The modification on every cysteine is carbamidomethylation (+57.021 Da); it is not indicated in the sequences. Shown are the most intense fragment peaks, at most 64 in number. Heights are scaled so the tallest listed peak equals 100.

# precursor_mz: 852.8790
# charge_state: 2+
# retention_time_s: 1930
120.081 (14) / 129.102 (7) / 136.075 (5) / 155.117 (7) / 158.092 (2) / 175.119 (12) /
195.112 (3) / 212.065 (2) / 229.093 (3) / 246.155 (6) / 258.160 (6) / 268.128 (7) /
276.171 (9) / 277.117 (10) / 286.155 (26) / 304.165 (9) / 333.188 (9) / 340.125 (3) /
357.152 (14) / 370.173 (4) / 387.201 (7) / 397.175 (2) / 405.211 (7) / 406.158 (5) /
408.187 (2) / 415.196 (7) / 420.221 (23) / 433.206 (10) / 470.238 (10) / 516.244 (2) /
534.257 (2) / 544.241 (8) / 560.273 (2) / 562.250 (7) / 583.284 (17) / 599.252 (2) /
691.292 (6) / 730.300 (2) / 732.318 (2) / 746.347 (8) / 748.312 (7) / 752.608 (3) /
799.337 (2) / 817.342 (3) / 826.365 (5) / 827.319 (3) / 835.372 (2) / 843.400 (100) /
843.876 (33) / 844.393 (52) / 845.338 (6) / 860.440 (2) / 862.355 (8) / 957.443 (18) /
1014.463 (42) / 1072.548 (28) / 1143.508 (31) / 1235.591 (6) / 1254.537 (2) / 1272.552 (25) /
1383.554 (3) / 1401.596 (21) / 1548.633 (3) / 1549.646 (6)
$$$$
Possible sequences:
- (fo)-KFEEEGNPYYSSAR	85%
Mods: formylation on the N-terminus | Calculated mass: 1703.7427 Da | Precursor error: +0.4 ppm | Share of listed intensity explained: 73% | Bond coverage: 12 of 13 | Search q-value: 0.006 | Organism: Homo sapiens | Observed mass: 1703.743 Da | Order taken from the database: K1-F2
Fragment matches:
175.119	y1
246.155	y2
333.188	y3
420.221	y4
583.284	y5
746.347	y6
843.400	y7
957.443	y8
1014.463	y9
1143.508	y10
1272.552	y11
1401.596	y12
304.165	b2
433.206	b3
562.250	b4
691.292	b5
748.312	b6
862.355	b7
730.300	b12++
158.092	y1-NH3
826.365	y7-NH3
1254.537	y11-H2O
286.155	b2-H2O
415.196	b3-H2O
544.241	b4-H2O
845.338	b7-NH3
129.102	a1
276.171	a2
405.211	a3
534.257	a4
843.876	precursor-H2O++
277.117	internal-FE
406.158	internal-FEE
120.081	immonium F
136.075	immonium Y

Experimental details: The sample was taken from Homo sapiens. Sample conditions: strain: HepG2; material: cells; genotype: overexpression of Flag/SBP-tagged PHF2; extract: streptavidin affinity pull-down; treatment: bait: Flag/SBP-PHF2. The digest was prepared with trypsin. MS/MS on Q Exactive, fragmentation by HCD.